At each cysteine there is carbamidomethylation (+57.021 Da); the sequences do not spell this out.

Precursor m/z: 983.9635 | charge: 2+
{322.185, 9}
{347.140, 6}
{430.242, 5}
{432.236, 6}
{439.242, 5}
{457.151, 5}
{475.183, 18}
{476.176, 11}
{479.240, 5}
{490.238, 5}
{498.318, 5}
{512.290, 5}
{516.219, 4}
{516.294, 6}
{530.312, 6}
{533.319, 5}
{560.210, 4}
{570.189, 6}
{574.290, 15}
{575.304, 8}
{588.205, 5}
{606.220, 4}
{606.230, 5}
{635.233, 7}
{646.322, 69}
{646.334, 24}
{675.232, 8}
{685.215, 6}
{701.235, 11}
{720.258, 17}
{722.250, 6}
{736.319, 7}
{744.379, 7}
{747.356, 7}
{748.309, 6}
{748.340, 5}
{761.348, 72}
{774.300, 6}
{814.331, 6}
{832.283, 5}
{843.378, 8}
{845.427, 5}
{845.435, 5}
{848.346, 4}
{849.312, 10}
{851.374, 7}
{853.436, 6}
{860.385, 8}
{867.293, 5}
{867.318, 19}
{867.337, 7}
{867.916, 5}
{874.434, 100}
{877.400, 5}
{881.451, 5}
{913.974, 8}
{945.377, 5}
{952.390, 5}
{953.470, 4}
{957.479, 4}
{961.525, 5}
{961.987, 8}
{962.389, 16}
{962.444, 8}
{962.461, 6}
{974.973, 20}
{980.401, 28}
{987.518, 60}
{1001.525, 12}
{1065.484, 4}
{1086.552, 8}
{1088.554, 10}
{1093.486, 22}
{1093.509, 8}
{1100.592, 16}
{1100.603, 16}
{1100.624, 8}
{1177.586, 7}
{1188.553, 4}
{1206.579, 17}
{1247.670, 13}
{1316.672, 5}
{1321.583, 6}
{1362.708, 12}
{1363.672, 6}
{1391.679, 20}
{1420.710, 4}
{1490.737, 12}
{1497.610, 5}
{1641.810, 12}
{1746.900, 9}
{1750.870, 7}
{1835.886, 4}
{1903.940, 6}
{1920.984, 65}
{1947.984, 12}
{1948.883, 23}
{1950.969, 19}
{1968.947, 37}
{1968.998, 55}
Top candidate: MTNEEDFLILDPCIEK, 99%
Modifications: only the fixed ones
Precursor error: +3.1 ppm
Matched intensity: 40%
Neutral mass: 1965.912 Da
Residues whose order the peaks leave open: P12-K16
Peak assignments:
646.322,y5
761.348,y6
874.434,y7
987.518,y8
1100.603,y9
1247.670,y10
1362.708,y11
867.916,y14 2+
1835.886,y15
347.140,b3
476.176,b4
720.258,b6
867.318,b7
980.401,b8
1093.486,b9
1206.579,b10
849.312,b7-H2O
962.389,b8-H2O
1188.553,b10-H2O

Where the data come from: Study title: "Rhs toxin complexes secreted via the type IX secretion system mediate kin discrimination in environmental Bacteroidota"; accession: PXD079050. The sample was prepared from Chryseobacterium nematophagum. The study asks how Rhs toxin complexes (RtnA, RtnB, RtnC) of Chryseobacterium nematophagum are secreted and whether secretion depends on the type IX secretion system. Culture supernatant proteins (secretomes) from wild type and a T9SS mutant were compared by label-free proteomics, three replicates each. Conditions of this sample: material: culture supernatant (secreted proteins); time: overnight culture; extract: TCA precipitation. Enzymatic digestion was performed using trypsin. Note that the instrument was timsTOF HT.